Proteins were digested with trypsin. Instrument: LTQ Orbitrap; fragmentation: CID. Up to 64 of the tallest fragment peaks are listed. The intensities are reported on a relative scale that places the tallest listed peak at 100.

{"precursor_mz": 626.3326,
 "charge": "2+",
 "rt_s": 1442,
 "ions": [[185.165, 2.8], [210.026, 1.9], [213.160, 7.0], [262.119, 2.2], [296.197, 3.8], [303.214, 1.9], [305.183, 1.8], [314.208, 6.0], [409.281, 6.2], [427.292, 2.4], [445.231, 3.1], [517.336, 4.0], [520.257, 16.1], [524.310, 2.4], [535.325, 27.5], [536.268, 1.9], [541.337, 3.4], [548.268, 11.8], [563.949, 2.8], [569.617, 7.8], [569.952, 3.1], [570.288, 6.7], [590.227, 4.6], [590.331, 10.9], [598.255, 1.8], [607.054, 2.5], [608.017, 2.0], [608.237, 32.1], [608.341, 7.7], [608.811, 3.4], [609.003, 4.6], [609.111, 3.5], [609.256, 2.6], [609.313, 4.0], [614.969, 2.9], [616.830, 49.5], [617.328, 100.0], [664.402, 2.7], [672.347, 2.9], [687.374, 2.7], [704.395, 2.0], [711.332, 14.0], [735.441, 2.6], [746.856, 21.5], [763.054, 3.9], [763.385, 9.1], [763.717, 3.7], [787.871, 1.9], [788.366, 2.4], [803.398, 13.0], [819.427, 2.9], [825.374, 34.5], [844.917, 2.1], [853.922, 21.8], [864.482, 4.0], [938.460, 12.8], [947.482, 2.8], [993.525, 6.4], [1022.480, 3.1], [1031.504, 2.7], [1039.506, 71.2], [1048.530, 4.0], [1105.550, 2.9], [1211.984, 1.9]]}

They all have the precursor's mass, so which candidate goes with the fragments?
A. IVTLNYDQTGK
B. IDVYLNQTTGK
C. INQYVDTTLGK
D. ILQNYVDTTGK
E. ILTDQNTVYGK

A, peptide IVTLNYDQTGK. b and y ions that find a matching peak: 16 for A, 4 for B, 2 for C, 4 for D and 2 for E.

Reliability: 0.99
Explained peaks: a2 = 185.165; b2 = 213.160; b3-H2O = 296.197; y3 = 305.183; b3 = 314.208; b4-H2O = 409.281; b4 = 427.292; y9^2 = 520.257; b5-NH3 = 524.310; b5 = 541.337; y5 = 548.268; p-H2O^2 = 617.328; b6-NH3 = 687.374; b6 = 704.395; y6 = 711.332; b7 = 819.427; y7 = 825.374; y8 = 938.460; b8 = 947.482; y9-NH3 = 1022.480; b9-NH3 = 1031.504; y9 = 1039.506; b9 = 1048.530; b10 = 1105.550